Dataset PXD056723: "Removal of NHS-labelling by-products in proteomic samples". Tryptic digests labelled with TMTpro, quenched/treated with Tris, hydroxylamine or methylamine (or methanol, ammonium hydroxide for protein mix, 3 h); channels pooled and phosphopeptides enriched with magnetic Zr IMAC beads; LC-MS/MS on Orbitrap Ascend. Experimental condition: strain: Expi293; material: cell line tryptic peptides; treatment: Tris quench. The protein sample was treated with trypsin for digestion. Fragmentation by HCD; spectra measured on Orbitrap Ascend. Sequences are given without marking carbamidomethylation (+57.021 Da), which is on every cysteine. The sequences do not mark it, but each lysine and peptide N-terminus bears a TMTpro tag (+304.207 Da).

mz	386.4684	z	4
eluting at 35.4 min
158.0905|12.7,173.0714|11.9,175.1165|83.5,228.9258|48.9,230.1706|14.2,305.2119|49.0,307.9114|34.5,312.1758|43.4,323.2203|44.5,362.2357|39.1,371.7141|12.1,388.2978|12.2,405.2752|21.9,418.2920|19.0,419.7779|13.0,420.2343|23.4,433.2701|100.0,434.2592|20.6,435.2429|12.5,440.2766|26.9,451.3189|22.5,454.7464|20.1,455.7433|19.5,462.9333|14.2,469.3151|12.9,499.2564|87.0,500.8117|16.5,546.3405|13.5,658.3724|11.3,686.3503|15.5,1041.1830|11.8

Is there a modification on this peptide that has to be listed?
None.

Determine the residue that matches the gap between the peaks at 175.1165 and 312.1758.
For a gap of 137.0593, the match is histidine (H), with residue mass 137.0589.

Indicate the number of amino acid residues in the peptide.
11 residues long.

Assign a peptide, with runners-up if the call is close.
1. GALSALREEHR: 0.99

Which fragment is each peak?
| m/z | ion |
|---|---|
| 175.1165 | y1+ |
| 312.1758 | y2+ |
| 420.2343 | y6++ |
| 455.7433 | y7++ |
| 499.2564 | y8++ |
| 362.2357 | b1+ |
| 433.2701 | b2+ |
| 158.0905 | y1-NH3+ |
| 405.2752 | a2+ |
| 305.2119 | tag ion |

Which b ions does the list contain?
b1 and b2.

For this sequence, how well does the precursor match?
Computed m/z 386.4722, giving -10.0 ppm error.

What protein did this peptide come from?
Hepatocyte growth factor-regulated tyrosine kinase substrate (HGS, O14964, Homo sapiens), residues 482 to 492; number of other genes with the same peptide: 1.

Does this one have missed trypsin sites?
1 altogether: after R7.